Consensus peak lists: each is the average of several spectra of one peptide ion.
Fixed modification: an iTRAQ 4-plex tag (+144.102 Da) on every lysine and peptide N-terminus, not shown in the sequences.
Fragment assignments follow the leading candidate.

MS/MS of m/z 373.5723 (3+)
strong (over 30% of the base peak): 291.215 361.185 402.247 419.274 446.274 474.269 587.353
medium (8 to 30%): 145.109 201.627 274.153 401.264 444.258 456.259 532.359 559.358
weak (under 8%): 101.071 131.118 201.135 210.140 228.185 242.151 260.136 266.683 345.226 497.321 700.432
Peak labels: 101.07 (immonium Q), 145.11 (whole tag), 201.63 (y2-NH3²⁺), 210.14 (y2²⁺), 242.15 (internal-LQ), 266.68 (y3²⁺), 274.15 (b1), 291.22 (y1), 361.19 (b2), 401.26 (y2-H2O), 402.25 (y2-NH3), 419.27 (y2), 446.27 (a3), 456.26 (b3-H2O), 474.27 (b3), 532.36 (y3), 559.36 (a4), 587.35 (b4), 700.43 (b5)
Proposed sequence: ESLLLQK, probability 99%
Modifications: only the fixed ones
Share of listed intensity explained: 94%

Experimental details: Sample origin: Plasmodium falciparum. For these spectra the fragmentation method was HCD.